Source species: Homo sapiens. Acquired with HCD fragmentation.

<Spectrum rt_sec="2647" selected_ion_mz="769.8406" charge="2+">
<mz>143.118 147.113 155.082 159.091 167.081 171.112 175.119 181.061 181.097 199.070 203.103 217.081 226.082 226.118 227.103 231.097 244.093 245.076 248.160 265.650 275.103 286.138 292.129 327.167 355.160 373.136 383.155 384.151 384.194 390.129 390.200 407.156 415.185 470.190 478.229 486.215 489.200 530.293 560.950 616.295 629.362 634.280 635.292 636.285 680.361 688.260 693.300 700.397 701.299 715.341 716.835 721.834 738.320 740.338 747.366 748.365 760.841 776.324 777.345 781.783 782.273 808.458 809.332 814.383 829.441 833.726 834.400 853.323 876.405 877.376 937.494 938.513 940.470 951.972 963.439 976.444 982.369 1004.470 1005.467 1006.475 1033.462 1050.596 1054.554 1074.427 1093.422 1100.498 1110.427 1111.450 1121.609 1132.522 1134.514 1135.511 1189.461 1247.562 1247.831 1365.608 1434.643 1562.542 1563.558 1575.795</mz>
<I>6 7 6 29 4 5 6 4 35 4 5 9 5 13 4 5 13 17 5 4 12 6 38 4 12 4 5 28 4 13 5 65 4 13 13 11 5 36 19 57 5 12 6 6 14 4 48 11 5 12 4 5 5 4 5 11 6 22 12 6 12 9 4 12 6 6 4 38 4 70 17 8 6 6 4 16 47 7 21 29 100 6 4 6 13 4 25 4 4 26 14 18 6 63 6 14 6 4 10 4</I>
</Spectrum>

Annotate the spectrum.
- y1 +K, 147.11
- y3 +QD, 390.20
- y5 +PE, 616.30
- y6 +C(cam), 776.32
- y7 +T, 877.38
- y8 +V, 976.44
- y9 +G, 1033.46
- y10 +V, 1132.52
- y11 +D, 1247.56
- b2 +YQ, 292.13
- b3 +D, 407.16
- b2-NH3, 275.10
- b3-NH3, 390.13
- b4-NH3, 489.20
- precursor-H2O^2, 760.84
- int PEQ, 355.16
- int EQD, 373.14
- int PEQD, 470.19

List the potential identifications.
YQDVGVTC(cam)PEQDK, high

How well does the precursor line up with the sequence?
The calculated m/z comes out at 769.8432, for an error of -3.4 ppm.